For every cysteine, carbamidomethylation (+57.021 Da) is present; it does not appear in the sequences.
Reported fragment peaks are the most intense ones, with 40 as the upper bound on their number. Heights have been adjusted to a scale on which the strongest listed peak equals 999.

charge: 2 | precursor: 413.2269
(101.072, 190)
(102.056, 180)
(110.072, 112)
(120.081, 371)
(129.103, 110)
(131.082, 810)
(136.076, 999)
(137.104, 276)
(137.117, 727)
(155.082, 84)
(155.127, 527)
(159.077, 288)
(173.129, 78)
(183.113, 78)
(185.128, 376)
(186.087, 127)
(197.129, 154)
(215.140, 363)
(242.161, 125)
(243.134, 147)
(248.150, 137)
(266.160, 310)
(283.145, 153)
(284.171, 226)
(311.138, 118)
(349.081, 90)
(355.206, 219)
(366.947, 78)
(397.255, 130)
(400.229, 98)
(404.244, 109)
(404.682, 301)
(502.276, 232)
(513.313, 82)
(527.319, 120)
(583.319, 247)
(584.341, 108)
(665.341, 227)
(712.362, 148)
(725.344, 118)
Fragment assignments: 102.056 -> Imm-E; 137.117 -> y1-H2O; 155.127 -> y1; 215.140 -> a2; 243.134 -> b2; 266.160 -> y2-H2O; 284.171 -> y2; 397.255 -> y3; 583.319 -> y5; 712.362 -> y6
Candidates, best first:
#1 LEADLEK(+8)	confident
Modifications: a heavy SILAC label on K7; Intensity explained: 32%; Bond coverage: 5 of 6; Observed mass: 824.439 Da; Residues whose order the peaks leave open: A3-D4

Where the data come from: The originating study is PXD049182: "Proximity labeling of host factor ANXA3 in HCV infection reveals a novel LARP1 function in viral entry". Sample details: organism: Homo sapiens; hepatitis C virus; strain: Huh7.5; material: cell lysate streptavidin pull-down; extract: biotinylated proteins, streptavidin enrichment, in-gel trypsin digest. Digestion: trypsin. Spectra from Q Exactive, fragmentation method HCD.